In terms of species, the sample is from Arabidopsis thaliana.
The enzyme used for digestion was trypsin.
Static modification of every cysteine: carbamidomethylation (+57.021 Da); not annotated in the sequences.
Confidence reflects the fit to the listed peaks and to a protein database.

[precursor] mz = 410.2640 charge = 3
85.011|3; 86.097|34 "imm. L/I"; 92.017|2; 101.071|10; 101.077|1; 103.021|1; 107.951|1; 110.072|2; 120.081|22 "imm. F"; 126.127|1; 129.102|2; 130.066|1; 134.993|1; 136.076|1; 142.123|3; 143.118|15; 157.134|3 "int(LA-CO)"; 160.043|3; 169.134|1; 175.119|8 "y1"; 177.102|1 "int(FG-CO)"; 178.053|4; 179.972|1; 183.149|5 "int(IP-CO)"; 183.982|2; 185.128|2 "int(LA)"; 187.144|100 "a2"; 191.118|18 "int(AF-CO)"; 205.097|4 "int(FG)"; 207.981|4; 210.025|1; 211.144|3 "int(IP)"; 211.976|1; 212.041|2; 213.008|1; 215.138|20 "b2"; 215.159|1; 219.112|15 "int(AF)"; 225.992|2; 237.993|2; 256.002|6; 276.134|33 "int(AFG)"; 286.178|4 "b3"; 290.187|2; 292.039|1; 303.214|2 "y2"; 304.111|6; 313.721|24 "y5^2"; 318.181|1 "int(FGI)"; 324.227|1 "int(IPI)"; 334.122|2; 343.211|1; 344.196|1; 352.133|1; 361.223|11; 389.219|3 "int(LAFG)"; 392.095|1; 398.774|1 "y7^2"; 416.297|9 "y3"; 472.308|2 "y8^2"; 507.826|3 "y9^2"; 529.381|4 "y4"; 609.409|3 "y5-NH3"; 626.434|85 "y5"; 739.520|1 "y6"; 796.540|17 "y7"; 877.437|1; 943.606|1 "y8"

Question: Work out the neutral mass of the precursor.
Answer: The expression (m/z − 1.00728) × 3 evaluates to 1227.770 Da.

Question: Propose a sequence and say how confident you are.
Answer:
  TLAFGIPIIKR - near certain, 99%

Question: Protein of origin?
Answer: DEAD-box ATP-dependent RNA helicase 3, chloroplastic (RH3, Q8L7S8), residues 153 to 163; number of other genes with the same peptide: 3.

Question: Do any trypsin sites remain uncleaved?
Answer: Missed sites: 1, after K10.

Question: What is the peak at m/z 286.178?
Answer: The signal at m/z 286.178 is annotated b3: the first 3 residues (TLA), charge 1+.

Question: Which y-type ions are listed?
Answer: y1, y2, y3, y4, y5, y6, y7, y8 and y9.